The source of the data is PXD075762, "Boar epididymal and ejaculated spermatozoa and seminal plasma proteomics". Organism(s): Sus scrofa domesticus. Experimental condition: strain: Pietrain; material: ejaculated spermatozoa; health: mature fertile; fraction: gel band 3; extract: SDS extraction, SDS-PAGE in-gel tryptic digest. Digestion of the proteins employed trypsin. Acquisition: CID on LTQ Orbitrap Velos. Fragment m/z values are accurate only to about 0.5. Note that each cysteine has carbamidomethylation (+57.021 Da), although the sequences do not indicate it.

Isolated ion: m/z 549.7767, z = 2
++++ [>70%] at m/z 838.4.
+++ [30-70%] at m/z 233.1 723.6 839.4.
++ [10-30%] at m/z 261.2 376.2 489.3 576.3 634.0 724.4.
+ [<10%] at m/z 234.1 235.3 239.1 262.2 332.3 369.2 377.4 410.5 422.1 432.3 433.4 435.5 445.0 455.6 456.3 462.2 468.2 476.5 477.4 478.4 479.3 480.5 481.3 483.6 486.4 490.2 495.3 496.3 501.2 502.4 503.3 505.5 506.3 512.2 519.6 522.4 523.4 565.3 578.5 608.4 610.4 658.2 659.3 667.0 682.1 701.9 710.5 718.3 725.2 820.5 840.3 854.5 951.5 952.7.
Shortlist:
1. FLDFSGPSTK	very strong
PTMs: none
Cleavages seen: 6 of 9
Neutral mass: 1097.539 Da
Residues whose order the peaks leave open: P7-K10
Identified fragments: {"a2": 233.1, "b2": 261.2, "b3": 376.2, "b3 M+1": 377.4, "y4": 432.3, "y4 M+1": 433.4, "y5": 489.3, "y5 M+1": 490.2, "a4": 495.3, "b4": 523.4, "y6": 576.3, "b5": 610.4, "y7": 723.6, "y7 M+1": 724.4, "y8-H2O": 820.5, "y8": 838.4, "y8 M+1": 839.4, "y9": 951.5, "y9 M+1": 952.7}